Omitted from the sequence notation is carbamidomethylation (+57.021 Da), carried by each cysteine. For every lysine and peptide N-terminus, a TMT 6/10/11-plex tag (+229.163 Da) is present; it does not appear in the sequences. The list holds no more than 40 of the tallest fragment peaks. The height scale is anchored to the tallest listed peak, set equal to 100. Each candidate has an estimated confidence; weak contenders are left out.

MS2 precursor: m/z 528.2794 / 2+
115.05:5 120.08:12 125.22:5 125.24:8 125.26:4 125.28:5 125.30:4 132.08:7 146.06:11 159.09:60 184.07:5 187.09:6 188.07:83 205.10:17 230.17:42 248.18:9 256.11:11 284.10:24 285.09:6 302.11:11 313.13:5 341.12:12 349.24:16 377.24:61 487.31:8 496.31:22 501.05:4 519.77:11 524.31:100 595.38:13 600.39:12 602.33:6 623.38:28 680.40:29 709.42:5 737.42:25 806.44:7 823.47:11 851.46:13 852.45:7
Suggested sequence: FFVGGNW [99%]
PTMs: only the fixed ones | Formula: C50[13C]4H71N10[15N]O11 | Precursor error: +0.3 ppm | Explained intensity: 66% | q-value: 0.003 | Measured neutral mass: 1054.544 Da | Peptide ends: one end was not made by the enzyme
Ions assigned: 524.31: b2, 377.24: b1, 159.09: imm. W, 230.17: tag ion, 680.40: b4, 623.38: b3, 737.42: b5, 496.31: a2, 205.10: y1, 349.24: a1, 851.46: b6, 595.38: a3, 120.08: imm. F, 823.47: a6, 519.77: prec-17^2+, 302.11: y2-17, 187.09: y1-18, 115.05: int(GG), 709.42: a5

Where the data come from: The sample originates from Gadus morhua. Conditions of this sample: material: liver. Digest: trypsin. Instrument = Q Exactive; fragmentation = HCD.